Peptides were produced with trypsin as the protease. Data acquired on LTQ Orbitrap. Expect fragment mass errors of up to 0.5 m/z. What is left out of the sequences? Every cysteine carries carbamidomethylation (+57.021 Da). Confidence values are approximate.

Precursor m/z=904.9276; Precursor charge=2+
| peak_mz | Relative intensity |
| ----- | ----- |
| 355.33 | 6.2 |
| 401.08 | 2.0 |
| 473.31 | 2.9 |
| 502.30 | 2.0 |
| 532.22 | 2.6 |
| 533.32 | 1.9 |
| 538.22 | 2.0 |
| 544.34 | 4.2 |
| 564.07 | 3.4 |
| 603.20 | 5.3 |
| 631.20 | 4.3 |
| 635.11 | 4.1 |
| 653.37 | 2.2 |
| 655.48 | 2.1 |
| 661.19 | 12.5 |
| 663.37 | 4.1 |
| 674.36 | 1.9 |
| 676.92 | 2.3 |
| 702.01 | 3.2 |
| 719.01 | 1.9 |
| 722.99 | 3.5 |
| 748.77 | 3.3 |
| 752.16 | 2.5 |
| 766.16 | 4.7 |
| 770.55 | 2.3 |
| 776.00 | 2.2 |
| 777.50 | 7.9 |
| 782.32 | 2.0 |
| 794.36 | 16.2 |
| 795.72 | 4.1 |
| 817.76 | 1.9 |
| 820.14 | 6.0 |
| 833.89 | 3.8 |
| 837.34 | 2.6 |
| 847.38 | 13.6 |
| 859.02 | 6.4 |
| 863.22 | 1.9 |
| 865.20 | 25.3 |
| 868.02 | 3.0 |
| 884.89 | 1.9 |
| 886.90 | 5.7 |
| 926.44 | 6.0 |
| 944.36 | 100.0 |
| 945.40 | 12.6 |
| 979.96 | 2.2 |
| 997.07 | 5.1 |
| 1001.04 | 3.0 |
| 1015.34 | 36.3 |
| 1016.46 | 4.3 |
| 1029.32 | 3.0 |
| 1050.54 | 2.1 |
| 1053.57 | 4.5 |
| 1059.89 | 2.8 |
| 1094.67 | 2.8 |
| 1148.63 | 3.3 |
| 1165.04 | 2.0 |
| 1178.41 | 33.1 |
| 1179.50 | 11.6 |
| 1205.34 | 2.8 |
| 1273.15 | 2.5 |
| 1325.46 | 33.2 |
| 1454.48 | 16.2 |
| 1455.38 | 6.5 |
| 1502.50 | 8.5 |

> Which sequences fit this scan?
* AALVEFYAPWCGHCK	secure

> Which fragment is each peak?
a(6) (603.20), b(6) (631.20), y(5) (661.19), y(10)++ (663.37), b(7) (794.36), y(13)++ (833.89), a(8) (837.34), b(8)-H2O or y(6) (847.38), b(8) (865.20), y(7) (944.36), y(7) M+1 (945.40), y(8) (1015.34), y(8) M+1 (1016.46), b(10) (1148.63), y(9) (1178.41), y(9) M+1 (1179.50), y(10) (1325.46), y(11) (1454.48), y(11) M+1 (1455.38), b(13) (1502.50)

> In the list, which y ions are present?
y5, y7, y8, y9, y10, y11 and y13.

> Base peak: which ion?
The m/z 944.36 peak is y(7), meaning the last 7 residues (PWCGHCK), charge 1+.

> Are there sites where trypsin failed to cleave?
None were missed.